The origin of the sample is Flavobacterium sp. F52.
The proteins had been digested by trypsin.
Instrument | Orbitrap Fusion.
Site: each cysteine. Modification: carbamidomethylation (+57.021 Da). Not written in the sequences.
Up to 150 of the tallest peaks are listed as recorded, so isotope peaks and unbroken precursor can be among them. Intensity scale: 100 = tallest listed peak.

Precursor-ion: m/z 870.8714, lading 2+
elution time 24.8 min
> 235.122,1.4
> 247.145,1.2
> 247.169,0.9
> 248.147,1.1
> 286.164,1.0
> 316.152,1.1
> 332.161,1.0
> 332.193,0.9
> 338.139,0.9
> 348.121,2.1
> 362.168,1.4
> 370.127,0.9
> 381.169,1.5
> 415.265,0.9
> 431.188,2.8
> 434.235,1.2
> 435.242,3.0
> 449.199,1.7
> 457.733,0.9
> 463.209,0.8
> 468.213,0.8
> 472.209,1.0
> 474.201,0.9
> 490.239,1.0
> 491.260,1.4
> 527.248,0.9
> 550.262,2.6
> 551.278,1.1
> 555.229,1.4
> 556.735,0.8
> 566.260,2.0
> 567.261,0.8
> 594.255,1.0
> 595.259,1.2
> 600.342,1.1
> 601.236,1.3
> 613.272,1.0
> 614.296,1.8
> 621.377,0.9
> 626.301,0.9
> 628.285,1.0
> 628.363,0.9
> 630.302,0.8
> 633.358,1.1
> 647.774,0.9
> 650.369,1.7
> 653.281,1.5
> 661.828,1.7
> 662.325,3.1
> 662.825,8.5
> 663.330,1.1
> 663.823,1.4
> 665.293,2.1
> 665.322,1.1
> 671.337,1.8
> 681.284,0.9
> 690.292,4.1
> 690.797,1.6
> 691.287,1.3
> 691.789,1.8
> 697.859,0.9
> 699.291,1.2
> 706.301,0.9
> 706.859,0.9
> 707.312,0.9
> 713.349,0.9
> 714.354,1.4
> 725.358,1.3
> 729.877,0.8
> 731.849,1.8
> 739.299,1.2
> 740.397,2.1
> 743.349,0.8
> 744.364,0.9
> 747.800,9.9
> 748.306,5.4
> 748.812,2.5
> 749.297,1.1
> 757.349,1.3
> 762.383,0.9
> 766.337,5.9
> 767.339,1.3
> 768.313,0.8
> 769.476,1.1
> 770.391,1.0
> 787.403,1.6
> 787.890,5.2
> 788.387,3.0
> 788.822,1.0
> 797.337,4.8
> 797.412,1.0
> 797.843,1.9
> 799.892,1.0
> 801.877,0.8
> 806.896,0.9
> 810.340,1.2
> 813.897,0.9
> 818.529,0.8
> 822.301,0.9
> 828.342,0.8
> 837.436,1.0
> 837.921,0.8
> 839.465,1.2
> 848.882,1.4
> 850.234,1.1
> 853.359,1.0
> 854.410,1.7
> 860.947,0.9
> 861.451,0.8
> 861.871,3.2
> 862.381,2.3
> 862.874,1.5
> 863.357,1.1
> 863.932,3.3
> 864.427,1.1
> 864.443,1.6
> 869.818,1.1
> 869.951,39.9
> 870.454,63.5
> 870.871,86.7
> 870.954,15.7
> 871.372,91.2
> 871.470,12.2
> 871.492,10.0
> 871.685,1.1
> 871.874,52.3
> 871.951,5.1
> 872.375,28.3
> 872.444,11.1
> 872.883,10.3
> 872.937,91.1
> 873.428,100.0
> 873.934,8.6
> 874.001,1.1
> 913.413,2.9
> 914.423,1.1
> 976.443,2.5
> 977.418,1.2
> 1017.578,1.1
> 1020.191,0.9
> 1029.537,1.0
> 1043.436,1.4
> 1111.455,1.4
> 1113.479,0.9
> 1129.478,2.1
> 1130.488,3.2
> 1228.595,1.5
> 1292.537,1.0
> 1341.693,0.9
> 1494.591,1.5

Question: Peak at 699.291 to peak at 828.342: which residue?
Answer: With a residue mass of 129.043, glutamate (E) matches the gap of 129.051.

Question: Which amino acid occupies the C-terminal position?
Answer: The residue is lysine (K).

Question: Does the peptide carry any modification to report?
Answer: No reportable modification.

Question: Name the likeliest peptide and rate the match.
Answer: FVDSYSEFTDDKCK
Estimated confidence: 0.99

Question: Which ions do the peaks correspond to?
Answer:
- y3, 435.242
- y4, 550.262
- y5, 665.293
- y6, 766.337
- y7, 913.413
- y9, 1129.478
- y10, 1292.537
- y11++, 690.292
- y12, 1494.591
- y12++, 747.800
- y13++, 797.337
- b2, 247.145
- b3, 362.168
- b4, 449.199
- b6, 699.291
- b7, 828.342
- y6-NH3, 749.297
- y9-H2O, 1111.455
- y9-NH3++, 556.735
- y12-NH3++, 739.299
- b4-H2O, 431.188
- b5-H2O, 594.255
- b6-H2O, 681.284
- b7-H2O, 810.340
- b13-H2O++, 788.822
- p-H2O++, 861.871
- p++, 870.871
- y11++ M+1, 690.797
- y12++ M+1, 748.306
- y12++ M+2, 748.812
- y6 M+1, 767.339
- y13++ M+1, 797.843
- p++ M+1, 871.372
- y7 M+1, 914.423

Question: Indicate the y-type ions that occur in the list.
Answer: y3, y4, y5, y6, y7, y9, y10, y11, y12 and y13.